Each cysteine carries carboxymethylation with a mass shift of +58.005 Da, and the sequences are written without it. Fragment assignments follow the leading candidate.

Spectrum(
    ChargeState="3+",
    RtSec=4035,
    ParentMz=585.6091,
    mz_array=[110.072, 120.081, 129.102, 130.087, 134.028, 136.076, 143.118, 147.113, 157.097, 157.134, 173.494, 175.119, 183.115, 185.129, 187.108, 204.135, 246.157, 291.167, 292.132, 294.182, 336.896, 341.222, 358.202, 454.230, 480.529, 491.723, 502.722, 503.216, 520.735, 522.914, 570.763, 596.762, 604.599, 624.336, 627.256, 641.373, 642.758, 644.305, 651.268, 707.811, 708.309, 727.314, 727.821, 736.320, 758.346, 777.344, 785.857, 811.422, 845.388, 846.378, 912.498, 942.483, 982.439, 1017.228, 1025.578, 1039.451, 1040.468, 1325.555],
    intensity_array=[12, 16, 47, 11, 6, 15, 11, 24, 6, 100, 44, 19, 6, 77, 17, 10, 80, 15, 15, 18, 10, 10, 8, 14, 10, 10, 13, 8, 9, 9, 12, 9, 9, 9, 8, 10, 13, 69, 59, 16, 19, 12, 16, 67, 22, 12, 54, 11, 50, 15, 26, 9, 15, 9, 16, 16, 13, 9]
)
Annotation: 175.12 (y_1 +R) | 246.16 (y_2 +A) | 644.31 (y_6) | 758.35 (y_7 +N) | 845.39 (y_8 +S) | 982.44 (y_9 +H) | 491.72 (y_9 2+) | 1039.45 (y_10 +G) | 570.76 (y_11 2+ +T) | 651.27 (y_12 2+ +C) | 707.81 (y_13 2+ +I) | 736.32 (y_14 2+ +G) | 785.86 (y_15 2+ +V) | 185.13 (b_2 +AL) | 341.22 (b_4 +VG) | 642.76 (y_12-NH3 2+) | 727.31 (y_14-H2O 2+) | 777.34 (y_15-NH3 2+) | 157.13 (a_2) | 129.10 (internal VG-CO) | 157.10 (internal VG) | 110.07 (imm(H)) | 708.31 (y_13 2+ iso1) | 727.82 (y_14-H2O 2+ iso1)
Candidate: ALVGICTGHSNPGEDAR, probability 99%
Modified residues: only the fixed ones; Calculated mass: 1753.8053 Da; Matched intensity: 65%; Cleavages seen: 12 of 16; From protein: Raftlin (RFTN1, Q14699); Protein positions: 546-562; Species: Homo sapiens; Neutral mass: 1753.805 Da

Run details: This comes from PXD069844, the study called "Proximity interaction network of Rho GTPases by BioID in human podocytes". Species of origin: Homo sapiens. Cleaved with trypsin. Instrument of acquisition: Orbitrap Fusion.